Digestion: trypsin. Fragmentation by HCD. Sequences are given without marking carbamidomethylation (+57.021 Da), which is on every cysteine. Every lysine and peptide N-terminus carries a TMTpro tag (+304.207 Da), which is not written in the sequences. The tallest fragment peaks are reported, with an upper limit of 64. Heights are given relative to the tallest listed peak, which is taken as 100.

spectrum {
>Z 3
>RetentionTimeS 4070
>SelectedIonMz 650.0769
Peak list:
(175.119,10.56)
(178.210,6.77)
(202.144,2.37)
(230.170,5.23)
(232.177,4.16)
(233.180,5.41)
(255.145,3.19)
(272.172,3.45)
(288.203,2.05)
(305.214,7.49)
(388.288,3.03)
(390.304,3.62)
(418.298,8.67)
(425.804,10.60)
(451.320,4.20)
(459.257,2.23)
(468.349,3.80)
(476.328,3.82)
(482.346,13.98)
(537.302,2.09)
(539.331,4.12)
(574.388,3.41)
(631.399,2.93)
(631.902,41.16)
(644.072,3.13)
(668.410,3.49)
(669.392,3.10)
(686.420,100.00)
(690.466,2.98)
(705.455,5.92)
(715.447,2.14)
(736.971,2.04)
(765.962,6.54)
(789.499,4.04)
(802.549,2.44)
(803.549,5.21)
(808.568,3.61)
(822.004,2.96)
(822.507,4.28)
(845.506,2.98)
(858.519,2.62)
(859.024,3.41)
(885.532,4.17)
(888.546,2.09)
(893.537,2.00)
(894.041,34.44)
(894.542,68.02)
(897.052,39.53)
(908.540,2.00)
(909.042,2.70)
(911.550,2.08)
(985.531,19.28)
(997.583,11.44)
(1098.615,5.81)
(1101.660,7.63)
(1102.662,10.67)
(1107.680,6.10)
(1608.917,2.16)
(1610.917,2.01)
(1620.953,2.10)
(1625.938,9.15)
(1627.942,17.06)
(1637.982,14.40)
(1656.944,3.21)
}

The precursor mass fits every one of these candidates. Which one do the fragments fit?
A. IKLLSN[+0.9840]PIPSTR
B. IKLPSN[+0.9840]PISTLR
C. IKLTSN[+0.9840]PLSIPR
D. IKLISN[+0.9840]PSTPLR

B (IKLPSN[+0.9840]PISTLR). Count of matched b and y ions: 7 for A, 12 for B, 8 for C and 8 for D.

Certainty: very strong
Peak labels: y1+ at 175.119 | y2+ at 288.203 | whole tag at 305.214 | a1+ at 390.304 | b1+ at 418.298 | b2++ at 425.804 | y4-NH3+ at 459.257 | b3++ at 482.346 | b5++ at 574.388 | b6++ at 631.902 | p-H2O+++ at 644.072 | y6-H2O+ at 668.410 | y6-NH3+ at 669.392 | y6+ at 686.420 | b8++ at 736.971 | y11++ at 765.962 | b10-H2O++ at 822.004 | b10-H2O++ M+1 at 822.507 | y9+ at 985.531 | y10+ at 1098.615